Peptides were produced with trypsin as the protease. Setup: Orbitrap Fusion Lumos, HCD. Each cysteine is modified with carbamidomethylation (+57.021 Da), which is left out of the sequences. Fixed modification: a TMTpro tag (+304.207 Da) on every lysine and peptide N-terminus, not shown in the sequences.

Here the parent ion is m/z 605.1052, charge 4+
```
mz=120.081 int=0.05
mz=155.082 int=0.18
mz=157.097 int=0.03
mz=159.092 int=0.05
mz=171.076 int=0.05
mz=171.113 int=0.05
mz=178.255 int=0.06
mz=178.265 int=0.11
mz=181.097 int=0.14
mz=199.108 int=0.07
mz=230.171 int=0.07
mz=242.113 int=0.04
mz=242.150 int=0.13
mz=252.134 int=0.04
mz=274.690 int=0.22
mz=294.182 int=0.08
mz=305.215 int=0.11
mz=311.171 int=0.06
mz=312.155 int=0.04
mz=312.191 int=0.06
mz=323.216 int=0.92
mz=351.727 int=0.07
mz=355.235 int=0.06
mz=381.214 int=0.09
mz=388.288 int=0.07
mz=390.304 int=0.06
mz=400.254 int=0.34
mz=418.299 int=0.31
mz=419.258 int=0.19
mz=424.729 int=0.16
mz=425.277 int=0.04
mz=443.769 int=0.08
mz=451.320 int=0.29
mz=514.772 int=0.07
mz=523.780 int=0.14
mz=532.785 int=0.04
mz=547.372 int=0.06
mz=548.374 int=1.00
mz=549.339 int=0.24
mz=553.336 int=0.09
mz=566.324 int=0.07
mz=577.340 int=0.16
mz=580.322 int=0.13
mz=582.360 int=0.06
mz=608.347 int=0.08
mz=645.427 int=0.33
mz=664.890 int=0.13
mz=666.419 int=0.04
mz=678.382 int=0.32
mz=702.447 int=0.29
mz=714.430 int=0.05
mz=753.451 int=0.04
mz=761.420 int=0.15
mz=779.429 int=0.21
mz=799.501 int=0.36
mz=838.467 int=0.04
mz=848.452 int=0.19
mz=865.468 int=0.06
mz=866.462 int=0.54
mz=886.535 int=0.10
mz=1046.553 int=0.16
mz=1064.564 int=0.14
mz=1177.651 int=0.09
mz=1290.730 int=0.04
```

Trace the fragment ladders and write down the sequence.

For the precursor at m/z 605.1052 in charge state 4+, the neutral mass is 2416.392 Da.

y fragments, read from the C-terminus, starting with one water and one proton (19.018):
y1 451.320: +432.302 = K(+304.21)
y2 548.374: +97.054 = P
y3 645.427: +97.053 = P
y4 702.447: +57.020 = G
y5 799.501: +97.054 = P
y6 886.535: +87.034 = S
Mass difference, last y ion to MH+: 1530.86 = an unread stretch

In the b series, reading runs from the N-terminus and begins at a proton (1.007):
b1 418.299: +417.292 = L/I with the terminal +304.21
b2 549.339: +131.040 = M
b3 678.382: +129.043 = E
b4 779.429: +101.047 = T
b5 866.462: +87.033 = S
b7 1064.564: +198.102 = possibly P + T (order not shown)
b8 1177.651: +113.087 = L/I
b9 1290.730: +113.079 = L/I

From b 1290.730, y 886.535 and the neutral mass: 241.14 = possibly L/I + Q (order not shown)

Sequence with mass gaps: LMETS[198.102 Da]LL[241.14 Da]SPGPPK. Read L as L or I.

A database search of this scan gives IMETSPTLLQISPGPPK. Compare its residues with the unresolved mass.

- PT: calculated 198.100, observed 198.102
- QI: calculated 241.143, observed 241.14
The whole peptide comes to 2416.390 Da, against 2416.392 measured.

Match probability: 99%
Annotated peaks: y1+ +K at 451.320, y2+ +P at 548.374, y2++ at 274.690, y3+ +P at 645.427, y3++ at 323.216, y4+ +G at 702.447, y4++ at 351.727, y5+ +P at 799.501, y5++ at 400.254, y6+ +S at 886.535, y6++ at 443.769, b1+ +I at 418.299, b2+ +M at 549.339, b3+ +E at 678.382, b4+ +T at 779.429, b5+ +S at 866.462, b7+ +PT at 1064.564, b8+ +L at 1177.651, b9+ +L at 1290.730, b4-H2O+ at 761.420, b5-H2O+ at 848.452, b7-H2O+ at 1046.553, a1+ at 390.304, a5+ at 838.467, int(PG) at 155.082, int(PT-CO) at 171.113, int(PT-H2O) at 181.097, int(PT) at 199.108, int(SPG) at 242.113, int(LQ) at 242.150, int(PGP) at 252.134, int(PTL-H2O) at 294.182, int(PTL) at 312.191, int(LLQ) at 355.235, int(PTLL) at 425.277, int(PTLLQ) at 553.336, int(PTLLQI) at 666.419, tag ion at 305.215